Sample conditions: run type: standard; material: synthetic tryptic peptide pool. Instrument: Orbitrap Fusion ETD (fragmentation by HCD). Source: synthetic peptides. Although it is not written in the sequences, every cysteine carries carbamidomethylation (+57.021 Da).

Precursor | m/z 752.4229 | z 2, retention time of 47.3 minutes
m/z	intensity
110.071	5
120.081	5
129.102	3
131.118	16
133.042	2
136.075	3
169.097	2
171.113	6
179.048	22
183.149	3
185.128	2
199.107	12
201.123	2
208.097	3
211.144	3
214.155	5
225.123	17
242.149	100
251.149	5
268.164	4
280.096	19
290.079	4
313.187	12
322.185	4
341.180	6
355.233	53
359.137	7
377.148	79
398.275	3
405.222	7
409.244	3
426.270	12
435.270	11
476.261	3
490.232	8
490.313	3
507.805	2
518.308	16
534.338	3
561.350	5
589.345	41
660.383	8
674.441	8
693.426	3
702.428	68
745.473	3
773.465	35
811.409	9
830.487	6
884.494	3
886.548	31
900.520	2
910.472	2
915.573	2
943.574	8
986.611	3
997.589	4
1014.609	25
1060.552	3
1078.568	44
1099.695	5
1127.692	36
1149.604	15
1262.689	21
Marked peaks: imm(H) at 110.071, imm(C(cam)) at 133.042, int AP at 169.097, int AV at 171.113, y1 at 179.048, int LP-CO at 183.149, int LA at 185.128, int PT at 199.107, int LP at 211.144, a2 at 214.155, b2-NH3 at 225.123, b2 at 242.149, int HL at 251.149, int PAV at 268.164, y2 at 280.096, int QLA at 313.187, int HLA at 322.185, b3 at 355.233, y3-H2O at 359.137, y3 at 377.148, a4 at 398.275, int PAVH at 405.222, b4-NH3 at 409.244, b4 at 426.270, int HLAL at 435.270, y4 at 490.232, b10²⁺ at 507.805, int PAVHL at 518.308, int PAVHLA at 589.345, b7 at 693.426, y7 at 811.409, b8 at 830.487, y8 at 910.472, a9 at 915.573, b9 at 943.574, a10 at 986.611, b10-NH3 at 997.589, b10 at 1014.609, y10-H2O at 1060.552, y10 at 1078.568, a11 at 1099.695, b11 at 1127.692, y11 at 1149.604, y12 at 1262.689
Top candidate: IQLAPAVHLALPTC
Confidence: secure
Mods: only the fixed ones | Molecular formula: C68H114N18O18S | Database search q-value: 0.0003 | Observed mass: 1502.831 Da | Peptide ends: one end was not made by the enzyme | Order not fixed by the main ion series: I1-Q2, P5-A6